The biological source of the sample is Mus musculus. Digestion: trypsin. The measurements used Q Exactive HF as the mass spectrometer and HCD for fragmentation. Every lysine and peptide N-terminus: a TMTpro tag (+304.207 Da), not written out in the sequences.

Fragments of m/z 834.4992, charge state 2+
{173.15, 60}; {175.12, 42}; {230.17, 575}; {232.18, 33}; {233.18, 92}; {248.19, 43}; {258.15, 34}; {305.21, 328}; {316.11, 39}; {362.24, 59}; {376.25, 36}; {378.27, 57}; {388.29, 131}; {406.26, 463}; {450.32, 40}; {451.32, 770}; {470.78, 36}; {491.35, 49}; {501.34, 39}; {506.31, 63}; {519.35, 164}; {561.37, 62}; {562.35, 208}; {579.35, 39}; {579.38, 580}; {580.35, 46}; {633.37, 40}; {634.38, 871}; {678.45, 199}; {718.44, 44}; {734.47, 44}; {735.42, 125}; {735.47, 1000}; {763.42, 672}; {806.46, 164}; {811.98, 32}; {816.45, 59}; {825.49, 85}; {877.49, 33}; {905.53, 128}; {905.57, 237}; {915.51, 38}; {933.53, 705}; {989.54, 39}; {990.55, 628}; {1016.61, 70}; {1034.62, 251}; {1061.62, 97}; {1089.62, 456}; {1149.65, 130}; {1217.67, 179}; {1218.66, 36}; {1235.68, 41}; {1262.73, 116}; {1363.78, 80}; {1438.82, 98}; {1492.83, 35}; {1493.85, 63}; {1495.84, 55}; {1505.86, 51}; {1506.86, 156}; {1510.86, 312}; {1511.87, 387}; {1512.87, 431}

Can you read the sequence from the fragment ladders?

The uncharged mass of the precursor at m/z 834.4992 (2+) is 1666.984 Da.

y series from the C-terminal end, starting value H2O + H+ (19.018):
y1 451.32: +432.30 = K(+304.21)
y2 579.38: +128.06 = Q
y3 678.45: +99.07 = V
y4 735.47: +57.02 = G
y6 905.57: +170.10 = a gap that could be A + V, or G + L/I
y7 1034.62: +129.05 = E
y8 1149.65: +115.03 = D
y9 1262.73: +113.08 = L/I
Subtract the last y ion from the whole peptide (MH+): 405.26 = T with the terminal +304.21

b fragments, read from the N-terminus, starting with one proton (1.007):
b1 406.26: +405.25 = T with the terminal +304.21
b2 519.35: +113.09 = L/I
b3 634.38: +115.03 = D
b4 763.42: +129.04 = E
b6 933.53: +170.11 = a gap that could be A + V, or G + L/I
b7 990.55: +57.02 = G
b8 1089.62: +99.07 = V
b9 1217.67: +128.05 = Q
Beyond the last b ion, up to the whole peptide (MH+, less water): 432.31 = K(+304.21)

Reading, N- to C-terminus: TLDE[170.11]GVQK (unresolved stretches are given as masses). L stands for leucine or isoleucine, which have the same mass.

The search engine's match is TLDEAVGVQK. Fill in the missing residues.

170.11 = AV (calculated 170.106)
Its calculated mass is 1666.975 Da, and the precursor gives 1666.984.

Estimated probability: 99%
Assignments: 305.21 = tag ion; 316.11 = DEA internal; 378.27 = a_1; 406.26 = b_1; 451.32 = y_1; 491.35 = a_2; 501.34 = b_2-18; 519.35 = b_2; 561.37 = y_2-18; 562.35 = y_2-17; 579.38 = y_2; 634.38 = b_3; 678.45 = y_3; 718.44 = y_4-17; 735.42 = a_4; 735.47 = y_4; 763.42 = b_4; 816.45 = b_5-18; 825.49 = prec-18^2; 905.53 = a_6; 905.57 = y_6; 915.51 = b_6-18; 933.53 = b_6; 990.55 = b_7; 1016.61 = y_7-18; 1034.62 = y_7; 1061.62 = a_8; 1089.62 = b_8; 1149.65 = y_8; 1217.67 = b_9; 1262.73 = y_9